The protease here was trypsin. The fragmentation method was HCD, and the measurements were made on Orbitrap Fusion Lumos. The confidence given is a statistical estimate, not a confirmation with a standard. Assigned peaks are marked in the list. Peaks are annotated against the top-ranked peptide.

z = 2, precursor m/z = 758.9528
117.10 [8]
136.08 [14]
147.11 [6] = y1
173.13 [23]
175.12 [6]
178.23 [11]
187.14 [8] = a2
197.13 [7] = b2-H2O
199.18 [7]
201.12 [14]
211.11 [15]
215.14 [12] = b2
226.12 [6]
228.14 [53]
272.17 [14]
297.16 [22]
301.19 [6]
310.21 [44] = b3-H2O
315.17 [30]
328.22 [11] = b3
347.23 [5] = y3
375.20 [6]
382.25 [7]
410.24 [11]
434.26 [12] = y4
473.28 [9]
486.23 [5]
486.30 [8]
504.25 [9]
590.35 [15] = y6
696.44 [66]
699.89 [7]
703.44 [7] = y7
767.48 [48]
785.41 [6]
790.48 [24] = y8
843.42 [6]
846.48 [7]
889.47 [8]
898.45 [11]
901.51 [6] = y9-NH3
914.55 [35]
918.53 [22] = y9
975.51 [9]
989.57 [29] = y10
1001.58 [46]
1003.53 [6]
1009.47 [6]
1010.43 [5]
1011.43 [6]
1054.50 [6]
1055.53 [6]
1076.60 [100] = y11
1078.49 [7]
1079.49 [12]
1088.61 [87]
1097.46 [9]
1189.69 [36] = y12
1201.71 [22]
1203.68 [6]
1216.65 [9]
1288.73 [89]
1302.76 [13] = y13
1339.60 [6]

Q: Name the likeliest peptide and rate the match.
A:
#1 LTLLSAQSLGVSSLK (near certain)
Likely interfering peptide: VMAGALEGDLFIGPK/2 at m/z 759.40, with 301.19 y3; 846.48 y8; 975.51 y9; 1216.65 y12